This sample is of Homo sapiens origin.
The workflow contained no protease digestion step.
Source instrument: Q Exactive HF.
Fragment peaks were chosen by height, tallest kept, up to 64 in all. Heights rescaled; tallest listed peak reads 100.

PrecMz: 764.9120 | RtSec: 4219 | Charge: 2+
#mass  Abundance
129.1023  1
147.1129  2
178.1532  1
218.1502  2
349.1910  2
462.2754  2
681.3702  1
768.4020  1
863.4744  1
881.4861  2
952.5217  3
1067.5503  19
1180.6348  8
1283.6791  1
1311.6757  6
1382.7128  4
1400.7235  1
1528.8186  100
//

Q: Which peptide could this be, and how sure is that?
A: [-17.0265]-QRAITGASLADIMAK
Confidence: confident, 99%

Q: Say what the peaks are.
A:
- y1-H2O, 129.1023
- y1, 147.1129
- y2, 218.1502
- y3, 349.1910
- y4, 462.2754
- b7, 681.3702
- b8, 768.4020
- b9-H2O, 863.4744
- b9, 881.4861
- b10, 952.5217
- b11, 1067.5503
- b12, 1180.6348
- a13, 1283.6791
- b13, 1311.6757
- b14, 1382.7128
- parent, 1528.8186

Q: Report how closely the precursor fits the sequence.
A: The expected m/z is 764.9112, making the error +1.0 ppm.

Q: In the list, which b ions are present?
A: b7, b8, b9, b10, b11, b12, b13 and b14.

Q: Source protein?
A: Large ribosomal subunit protein eL24 (RPL24, P83731), residues 79 to 93.

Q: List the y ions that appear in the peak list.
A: y1, y2, y3 and y4.